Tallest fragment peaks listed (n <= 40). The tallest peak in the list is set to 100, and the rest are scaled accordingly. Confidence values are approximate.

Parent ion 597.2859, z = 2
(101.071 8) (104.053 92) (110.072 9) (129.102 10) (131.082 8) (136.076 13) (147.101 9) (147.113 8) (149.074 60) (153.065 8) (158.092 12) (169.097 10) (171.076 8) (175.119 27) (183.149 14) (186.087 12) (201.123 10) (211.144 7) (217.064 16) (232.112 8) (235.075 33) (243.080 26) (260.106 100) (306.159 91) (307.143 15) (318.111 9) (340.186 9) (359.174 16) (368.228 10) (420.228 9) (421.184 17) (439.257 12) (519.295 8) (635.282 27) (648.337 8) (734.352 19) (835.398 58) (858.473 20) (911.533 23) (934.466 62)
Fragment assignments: y1 at 175.119; y2 at 306.159; y3 at 421.184; y5 at 635.282; y6 at 734.352; y7 at 835.398; y8 at 934.466; b2 at 260.106; b3 at 359.174; y1-NH3 at 158.092; b2-NH3 at 243.080; a2 at 232.112; int(VT) at 201.123; Q immonium at 101.071; M immonium at 104.053
Shortlist:
* MQVTVVDDMR, very high
Mods: none; Chemical formula: C48H84N14O17S2; Precursor mass error: -0.7 ppm; Matched intensity: 62%; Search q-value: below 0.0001; Protein: Intraflagellar transport protein 80 (CHLRE_03g204150v5, A5Z0S9); Location: 307-316; Organism: Chlamydomonas reinhardtii; Order not fixed by the main ion series: M1-Q2, V6-D7

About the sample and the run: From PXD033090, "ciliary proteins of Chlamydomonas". The sample comes from Chlamydomonas reinhardtii. Experimental condition: strain: 21gr (CC-1690, mt+); genotype: wild type; material: cilia. The enzyme used for digestion was trypsin. The instrument was Q Exactive HF, and the fragmentation method was HCD.